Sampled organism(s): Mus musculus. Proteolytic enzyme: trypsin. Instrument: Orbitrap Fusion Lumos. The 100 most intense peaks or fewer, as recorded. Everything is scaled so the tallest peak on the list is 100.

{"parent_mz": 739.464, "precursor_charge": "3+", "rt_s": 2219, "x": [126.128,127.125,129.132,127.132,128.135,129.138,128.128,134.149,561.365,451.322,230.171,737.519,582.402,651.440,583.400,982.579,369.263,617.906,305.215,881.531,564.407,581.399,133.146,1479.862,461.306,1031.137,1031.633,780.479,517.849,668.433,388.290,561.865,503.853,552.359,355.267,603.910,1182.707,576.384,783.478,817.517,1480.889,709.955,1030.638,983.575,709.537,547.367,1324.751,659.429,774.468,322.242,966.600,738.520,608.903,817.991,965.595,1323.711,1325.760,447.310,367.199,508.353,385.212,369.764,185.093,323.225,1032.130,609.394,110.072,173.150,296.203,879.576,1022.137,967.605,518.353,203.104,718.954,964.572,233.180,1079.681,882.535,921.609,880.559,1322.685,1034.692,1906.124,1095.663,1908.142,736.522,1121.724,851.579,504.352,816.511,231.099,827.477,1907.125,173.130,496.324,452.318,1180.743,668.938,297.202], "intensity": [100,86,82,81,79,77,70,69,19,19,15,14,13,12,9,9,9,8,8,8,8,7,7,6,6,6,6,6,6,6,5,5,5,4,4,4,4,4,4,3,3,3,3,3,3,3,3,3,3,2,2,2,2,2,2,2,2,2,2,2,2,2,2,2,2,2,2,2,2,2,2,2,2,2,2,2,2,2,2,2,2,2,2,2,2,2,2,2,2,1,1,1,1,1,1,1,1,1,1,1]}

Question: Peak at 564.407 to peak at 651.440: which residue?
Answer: Measured gap 87.033 versus residue mass 87.032: a match to serine (S).

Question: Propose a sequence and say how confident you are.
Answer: (tmtpro)-K(tmtpro)PSISITTESLK(tmtpro), 99%

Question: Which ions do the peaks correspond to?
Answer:
126.128,reporter ion
127.125,reporter ion
127.132,reporter ion
128.128,reporter ion
128.135,reporter ion
129.132,reporter ion
129.138,reporter ion
133.146,reporter ion
134.149,reporter ion
185.093,int PS
203.104,int TT
231.099,int TE
305.215,tag ion
369.263,b1++
369.764,b1++ isotope
385.212,int PSIS
451.322,y1
461.306,b3++
517.849,b4++
518.353,b4++ isotope
552.359,b5-H2O++
561.365,b5++
561.865,b5++ isotope
564.407,y2
608.903,b6-H2O++
609.394,b6-NH3++
617.906,b6++
651.440,y3
659.429,b7-H2O++
668.433,b7++
668.938,b7++ isotope
709.955,b8-H2O++
718.954,b8++
737.519,b1
738.520,b1 isotope
774.468,b9-H2O++
780.479,y4
783.478,b9++
817.991,b10-H2O++
881.531,y5
882.535,y5 isotope
921.609,b3
964.572,y6-H2O
982.579,y6
983.575,y6 isotope
1034.692,b4
1095.663,y7
1121.724,b5
1182.707,y8
1479.862,y11

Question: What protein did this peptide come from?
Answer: Apoptotic chromatin condensation inducer in the nucleus (Acin1, Q9JIX8), residues 861 to 872.